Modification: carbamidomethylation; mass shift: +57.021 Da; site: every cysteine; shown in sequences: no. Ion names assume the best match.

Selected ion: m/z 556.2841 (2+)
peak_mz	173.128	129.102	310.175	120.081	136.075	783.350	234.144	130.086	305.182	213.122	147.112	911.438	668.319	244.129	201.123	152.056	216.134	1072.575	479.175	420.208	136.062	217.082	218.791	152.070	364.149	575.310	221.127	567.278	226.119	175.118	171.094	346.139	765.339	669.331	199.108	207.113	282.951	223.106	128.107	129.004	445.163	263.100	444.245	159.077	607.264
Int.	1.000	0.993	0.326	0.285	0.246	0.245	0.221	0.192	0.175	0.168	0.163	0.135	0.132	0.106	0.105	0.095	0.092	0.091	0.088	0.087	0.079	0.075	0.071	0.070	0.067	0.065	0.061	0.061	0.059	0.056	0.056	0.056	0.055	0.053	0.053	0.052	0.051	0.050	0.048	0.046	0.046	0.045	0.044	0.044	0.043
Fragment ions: 147.112 [y1 +K], 234.144 [y2 +S], 305.182 [y3 +A], 420.208 [y4 +D], 567.278 [y5 +F], 668.319 [y6 +T], 783.350 [y7 +D], 911.438 [y8 +K], 201.123 [b2 +SL], 444.245 [b4 +KD], 129.102 [y1-H2O], 130.086 [y1-NH3], 216.134 [y2-H2O], 765.339 [y7-H2O], 173.128 [a2], 159.077 [internal AS], 217.082 [internal DT], 244.129 [internal KD], 263.100 [internal FD], 346.139 [internal DTF-H2O], 364.149 [internal DTF], 479.175 [internal DTFD], 120.081 [imm(F)]
Leading candidate: SLKDTFDASK
Estimated confidence: near certain, 99%
Other candidates: none
Modified residues: none; Elemental formula: C48H78N12O18; Monoisotopic mass: 1110.5557 Da; Intensity explained: 70%; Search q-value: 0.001; Neutral mass: 1110.554 Da; Cleavage: one end was not made by the enzyme; Order not shown by the fragments: S1-L2

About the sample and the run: The enzyme used for digestion was trypsin. Spectra from Q Exactive HF.